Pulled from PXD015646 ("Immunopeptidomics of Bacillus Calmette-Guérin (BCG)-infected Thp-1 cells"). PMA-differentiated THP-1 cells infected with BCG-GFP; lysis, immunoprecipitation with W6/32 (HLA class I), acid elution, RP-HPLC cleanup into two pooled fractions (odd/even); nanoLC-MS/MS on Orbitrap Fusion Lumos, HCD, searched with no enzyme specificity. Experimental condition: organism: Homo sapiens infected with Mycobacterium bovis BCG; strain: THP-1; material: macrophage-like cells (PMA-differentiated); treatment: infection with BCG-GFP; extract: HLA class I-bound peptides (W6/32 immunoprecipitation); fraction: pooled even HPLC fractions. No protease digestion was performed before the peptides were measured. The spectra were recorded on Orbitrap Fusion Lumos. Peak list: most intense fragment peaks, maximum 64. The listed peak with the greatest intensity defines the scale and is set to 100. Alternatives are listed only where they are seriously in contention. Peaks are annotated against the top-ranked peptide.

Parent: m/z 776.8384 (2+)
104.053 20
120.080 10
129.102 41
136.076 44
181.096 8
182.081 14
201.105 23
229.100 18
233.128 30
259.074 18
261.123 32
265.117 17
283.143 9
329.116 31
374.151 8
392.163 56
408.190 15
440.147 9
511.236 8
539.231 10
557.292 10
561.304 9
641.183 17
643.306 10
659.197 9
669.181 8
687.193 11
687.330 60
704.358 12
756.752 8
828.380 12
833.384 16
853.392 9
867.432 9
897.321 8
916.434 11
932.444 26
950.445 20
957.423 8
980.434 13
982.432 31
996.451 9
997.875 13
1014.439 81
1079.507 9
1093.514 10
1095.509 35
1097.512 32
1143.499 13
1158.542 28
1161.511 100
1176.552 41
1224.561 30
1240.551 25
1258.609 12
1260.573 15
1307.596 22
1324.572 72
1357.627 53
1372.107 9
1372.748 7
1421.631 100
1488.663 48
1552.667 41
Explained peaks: M immonium (104.053), F immonium (120.080), Y immonium (136.076), y1 (182.081), a2 (201.105), b2 (229.100), internal-PY-CO (233.128), internal-PY (261.123), y2-CH4SO (265.117), y2 (329.116), b3-H2O (374.151), b3 (392.163), internal-PYF (408.190), y3-H2O (440.147), a4 (511.236), b4 (539.231), y6 (828.380), b7 (853.392), y8-CH4SO (950.445), y7 (957.423), b8 (982.432), y8 (1014.439), b9 (1095.509), y9-CH4SO (1097.512), y9-H2O (1143.499), y9 (1161.511), b10 (1224.561), y10-CH4SO (1260.573), b11-CH4SO (1307.596), y10 (1324.572), y11-CH4SO (1357.627), y11 (1421.631), precursor (1552.667)
Proposed sequence: MPYFGEKEIEM[Oxidation]Y
Posterior probability: 0.99
Modifications: oxidation on M11
Explained intensity: 66%
Cleavages seen: 11 of 11
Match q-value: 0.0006
Source protein: Unconventional myosin-Ie (MYO1E, Q12965)
Protein positions: 65-76
Measured neutral mass: 1551.662 Da
Order not shown by the fragments: none